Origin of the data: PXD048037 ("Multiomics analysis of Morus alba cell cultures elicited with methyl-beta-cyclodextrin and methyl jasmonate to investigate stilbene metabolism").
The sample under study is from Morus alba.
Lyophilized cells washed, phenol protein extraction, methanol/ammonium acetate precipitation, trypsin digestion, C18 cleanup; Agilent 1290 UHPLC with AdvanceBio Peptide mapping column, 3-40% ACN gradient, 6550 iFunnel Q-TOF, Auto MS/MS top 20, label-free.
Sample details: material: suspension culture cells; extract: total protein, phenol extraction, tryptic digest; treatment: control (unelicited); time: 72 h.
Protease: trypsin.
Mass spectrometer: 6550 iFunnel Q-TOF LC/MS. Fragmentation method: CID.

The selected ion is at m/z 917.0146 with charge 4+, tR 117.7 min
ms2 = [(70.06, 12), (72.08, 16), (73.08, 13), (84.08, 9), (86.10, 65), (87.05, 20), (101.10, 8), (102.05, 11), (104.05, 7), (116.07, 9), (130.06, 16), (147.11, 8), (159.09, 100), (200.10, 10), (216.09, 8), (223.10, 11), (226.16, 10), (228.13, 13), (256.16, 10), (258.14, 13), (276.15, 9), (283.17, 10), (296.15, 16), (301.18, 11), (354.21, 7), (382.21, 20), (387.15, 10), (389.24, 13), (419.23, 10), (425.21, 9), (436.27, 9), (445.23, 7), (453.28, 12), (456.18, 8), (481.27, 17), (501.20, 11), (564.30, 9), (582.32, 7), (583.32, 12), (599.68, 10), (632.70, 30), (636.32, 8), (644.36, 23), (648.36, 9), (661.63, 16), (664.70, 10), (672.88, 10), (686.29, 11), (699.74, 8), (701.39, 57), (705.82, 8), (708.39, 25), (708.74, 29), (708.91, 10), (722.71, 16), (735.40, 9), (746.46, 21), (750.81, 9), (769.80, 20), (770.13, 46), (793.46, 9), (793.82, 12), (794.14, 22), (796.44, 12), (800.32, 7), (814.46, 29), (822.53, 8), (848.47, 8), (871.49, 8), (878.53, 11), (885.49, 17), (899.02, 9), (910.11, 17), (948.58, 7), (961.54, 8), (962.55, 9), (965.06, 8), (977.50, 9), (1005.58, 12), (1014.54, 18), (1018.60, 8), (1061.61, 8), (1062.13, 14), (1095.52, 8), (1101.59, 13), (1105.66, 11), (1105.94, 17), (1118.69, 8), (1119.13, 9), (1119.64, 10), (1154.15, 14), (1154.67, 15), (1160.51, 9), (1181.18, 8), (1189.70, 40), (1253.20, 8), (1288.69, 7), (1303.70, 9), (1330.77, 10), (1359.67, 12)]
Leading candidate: GPNLVTPQILKPDVIGPGVNILAAWSEAIGPTGLEK
How sure: 90%
Molecular formula: C168H274N42O49; Theoretical neutral mass: 3664.0240 Da; Precursor mass error: +1.4 ppm; Explained intensity: 38%; Backbone bonds with an ion: 17 of 35; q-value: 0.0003; Protein: Subtilisin-like protease (L484_027403, W9R6D5); Measured neutral mass: 3664.029 Da
Assigned peaks: 70.06 = Imm-P, 72.08 = Imm-V, 86.10 = Imm-L/I, 147.11 = y1, 159.09 = Imm-W, 256.16 = int(LAA), 382.21 = b4, 389.24 = y3, 453.28 = a5, 481.27 = b5, 564.30 = b6-H2O, 582.32 = b6, 644.36 = y6, 701.39 = y7, 793.46 = b15²⁺, 814.46 = y8, 885.49 = y9, 899.02 = b18²⁺, 1005.58 = b20²⁺, 1014.54 = y10, 1062.13 = b21²⁺, 1101.59 = y11, 1154.15 = b23²⁺, 1181.18 = b24-NH3²⁺, 1189.70 = b24²⁺